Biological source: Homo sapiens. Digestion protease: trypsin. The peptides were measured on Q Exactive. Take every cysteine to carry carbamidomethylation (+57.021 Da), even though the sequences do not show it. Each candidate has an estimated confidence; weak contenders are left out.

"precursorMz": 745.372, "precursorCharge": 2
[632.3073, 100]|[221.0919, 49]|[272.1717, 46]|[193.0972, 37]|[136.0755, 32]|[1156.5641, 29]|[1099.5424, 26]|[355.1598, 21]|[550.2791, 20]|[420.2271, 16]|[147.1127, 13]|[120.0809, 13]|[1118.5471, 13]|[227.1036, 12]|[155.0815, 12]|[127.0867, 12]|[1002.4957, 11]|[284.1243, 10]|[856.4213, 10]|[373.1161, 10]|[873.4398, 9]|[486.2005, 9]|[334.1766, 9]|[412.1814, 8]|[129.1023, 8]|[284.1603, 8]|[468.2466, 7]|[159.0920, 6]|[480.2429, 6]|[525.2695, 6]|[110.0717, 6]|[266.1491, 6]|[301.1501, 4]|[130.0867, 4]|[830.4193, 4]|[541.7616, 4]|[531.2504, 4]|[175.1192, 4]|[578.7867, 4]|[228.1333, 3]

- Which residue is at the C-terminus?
  Lysine (K).

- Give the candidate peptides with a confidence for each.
  1. GYLGPEQLPDCLK (99%)

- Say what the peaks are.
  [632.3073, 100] [y5]|[221.0919, 49] [b2]|[272.1717, 46] [?]|[193.0972, 37] [a2]|[136.0755, 32] [imm. Y]|[1156.5641, 29] [y10]|[1099.5424, 26] [y9]|[355.1598, 21] [PEQ internal]|[550.2791, 20] [y9²⁺]|[420.2271, 16] [y3]|[147.1127, 13] [y1]|[120.0809, 13] [?]|[1118.5471, 13] [?]|[227.1036, 12] [PE internal]|[155.0815, 12] [GP internal]|[127.0867, 12] [GP-CO internal]|[1002.4957, 11] [y8]|[284.1243, 10] [GPE internal]|[856.4213, 10] [y7-NH3]|[373.1161, 10] [PDC internal]|[873.4398, 9] [y7]|[486.2005, 9] [LPDC internal]|[334.1766, 9] [b3]|[412.1814, 8] [GPEQ internal]|[129.1023, 8] [y1-H2O]|[284.1603, 8] [?]|[468.2466, 7] [PEQL internal]|[159.0920, 6] [?]|[480.2429, 6] [?]|[525.2695, 6] [?]|[110.0717, 6] [?]|[266.1491, 6] [?]|[301.1501, 4] [?]|[130.0867, 4] [y1-NH3]|[830.4193, 4] [?]|[541.7616, 4] [y9-NH3²⁺]|[531.2504, 4] [?]|[175.1192, 4] [?]|[578.7867, 4] [y10²⁺]|[228.1333, 3] [?]

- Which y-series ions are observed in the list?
  y1, y3, y5, y7, y8, y9 and y10.